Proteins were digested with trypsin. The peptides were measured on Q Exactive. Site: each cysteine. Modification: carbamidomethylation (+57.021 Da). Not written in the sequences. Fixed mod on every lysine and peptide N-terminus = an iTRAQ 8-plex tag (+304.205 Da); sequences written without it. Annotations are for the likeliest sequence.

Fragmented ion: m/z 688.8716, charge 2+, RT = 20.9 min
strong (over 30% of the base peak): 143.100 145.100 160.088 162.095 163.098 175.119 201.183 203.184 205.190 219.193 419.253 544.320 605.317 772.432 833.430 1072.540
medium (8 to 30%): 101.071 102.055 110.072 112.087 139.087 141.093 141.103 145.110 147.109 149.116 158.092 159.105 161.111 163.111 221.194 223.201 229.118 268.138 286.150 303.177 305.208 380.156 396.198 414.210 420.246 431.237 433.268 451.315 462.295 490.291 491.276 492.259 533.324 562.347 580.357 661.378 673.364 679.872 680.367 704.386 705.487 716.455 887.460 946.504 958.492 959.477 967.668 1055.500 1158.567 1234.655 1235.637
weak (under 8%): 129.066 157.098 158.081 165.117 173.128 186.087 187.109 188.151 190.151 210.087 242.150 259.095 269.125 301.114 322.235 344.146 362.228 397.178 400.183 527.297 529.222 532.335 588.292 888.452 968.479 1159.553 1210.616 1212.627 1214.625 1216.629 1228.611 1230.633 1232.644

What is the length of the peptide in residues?
9 residues long.

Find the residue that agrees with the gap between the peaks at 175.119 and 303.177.
The residue matching the gap of 128.058 is glutamine (Q), residue mass 128.059.

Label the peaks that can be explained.
175.119 y_1+ +R
303.177 y_2+ +Q
431.237 y_3+ +Q
544.320 y_4+ +L
673.364 y_5+ +E
772.432 y_6+ +V
887.460 y_7+ +D
958.492 y_8+ +A
419.253 b_1+ +N
490.291 b_2+ +A
605.317 b_3+ +D
704.386 b_4+ +V
833.430 b_5+ +E
946.504 b_6+ +L
158.092 y_1-NH3+
286.150 y_2-NH3+
414.210 y_3-NH3+
527.297 y_4-NH3+
588.292 b_3-NH3+
462.295 a_2+
679.872 p-H2O++
680.367 p-NH3++
344.146 internal DVE
101.071 immonium Q
102.055 immonium E
112.087 immonium R-NH3

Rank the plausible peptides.
NADVELQQR
P(correct): 0.99

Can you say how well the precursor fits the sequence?
The calculated m/z equals 688.8754; accordingly, the error equals -5.5 ppm.